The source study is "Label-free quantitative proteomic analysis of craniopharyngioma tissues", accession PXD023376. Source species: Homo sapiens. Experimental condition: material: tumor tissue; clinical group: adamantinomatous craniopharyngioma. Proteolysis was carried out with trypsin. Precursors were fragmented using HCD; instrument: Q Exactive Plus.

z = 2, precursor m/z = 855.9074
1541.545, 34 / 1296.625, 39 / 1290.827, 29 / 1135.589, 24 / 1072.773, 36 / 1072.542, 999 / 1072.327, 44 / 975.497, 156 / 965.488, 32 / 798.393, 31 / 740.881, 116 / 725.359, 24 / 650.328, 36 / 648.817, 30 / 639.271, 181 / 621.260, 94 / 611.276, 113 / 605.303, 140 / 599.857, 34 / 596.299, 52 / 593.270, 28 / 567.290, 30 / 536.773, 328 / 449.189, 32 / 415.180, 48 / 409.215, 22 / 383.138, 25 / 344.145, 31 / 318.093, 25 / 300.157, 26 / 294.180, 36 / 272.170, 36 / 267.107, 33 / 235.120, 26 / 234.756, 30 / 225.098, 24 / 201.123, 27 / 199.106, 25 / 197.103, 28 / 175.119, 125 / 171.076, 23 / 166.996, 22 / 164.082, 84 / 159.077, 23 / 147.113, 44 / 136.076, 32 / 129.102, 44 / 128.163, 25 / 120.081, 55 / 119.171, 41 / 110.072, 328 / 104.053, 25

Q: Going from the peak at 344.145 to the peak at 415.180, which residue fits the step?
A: Spacing 71.035 -> alanine (A), residue mass 71.037.

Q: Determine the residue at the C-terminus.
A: Arginine (R)

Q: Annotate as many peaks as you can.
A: 175.12 = y1 +R; 272.17 = y2 +P; 650.33 = y6; 975.50 = y9 +PVE; 1072.54 = y10 +P; 536.77 = y10^2; 605.30 = y11^2 +H; 1296.63 = y12 +S; 648.82 = y12^2; 740.88 = y14^2 +IA; 798.39 = y15^2 +D; 344.15 = b3 +N(deam)DI; 415.18 = b4 +A; 639.27 = b6 +SH; 596.30 = y11-H2O^2; 621.26 = b6-H2O; 611.28 = a6; 159.08 = internal-AS; 197.10 = internal-SH-CO; 225.10 = internal-SH; 235.12 = internal-HP; 294.18 = internal-PPV; 300.16 = internal-DIA; 409.22 = internal-IASH; 110.07 = imm H; 136.08 = imm Y

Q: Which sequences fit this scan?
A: N(deam)DIASHPPVEGSYAPR (confidence 0.99)

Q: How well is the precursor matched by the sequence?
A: Error in ppm: -0.4 (calculated m/z 855.9077).

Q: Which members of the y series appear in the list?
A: y1, y2, y6, y9, y10, y11, y12, y14 and y15.